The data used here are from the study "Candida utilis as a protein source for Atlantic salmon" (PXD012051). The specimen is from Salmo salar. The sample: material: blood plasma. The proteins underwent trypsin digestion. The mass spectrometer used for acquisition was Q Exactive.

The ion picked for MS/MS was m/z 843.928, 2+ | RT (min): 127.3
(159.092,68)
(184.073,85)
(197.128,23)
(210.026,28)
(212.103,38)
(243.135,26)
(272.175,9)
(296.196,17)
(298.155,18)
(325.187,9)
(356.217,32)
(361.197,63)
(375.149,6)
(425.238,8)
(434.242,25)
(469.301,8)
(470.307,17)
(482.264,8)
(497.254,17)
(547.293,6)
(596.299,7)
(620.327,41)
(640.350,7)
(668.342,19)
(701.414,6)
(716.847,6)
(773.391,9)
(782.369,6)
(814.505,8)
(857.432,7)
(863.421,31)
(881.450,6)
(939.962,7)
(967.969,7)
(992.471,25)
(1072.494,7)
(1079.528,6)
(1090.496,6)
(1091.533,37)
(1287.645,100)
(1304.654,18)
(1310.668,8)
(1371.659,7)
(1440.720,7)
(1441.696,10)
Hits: {"(fo)-GWKPVVEGWWGMVK": "possible", "GWK(fo)PVVEGWWGMVK": "unlikely"}
The doubt is over which residue is modified.
Taxon: Salmo salar | Observed mass: 1685.841 Da
Peak identities (top candidate): y4 = 434.242, y5 = 620.327, y7 = 863.421, y8 = 992.471, y9 = 1091.533, y11 = 1287.645, b4 = 497.254, b8 = 881.450, b12 = 1441.696, internal-PVV = 296.196, internal-WGM = 375.149, internal-PVVE = 425.238, internal-PVVEG = 482.264, internal-PVVEGW = 668.342, W immonium = 159.092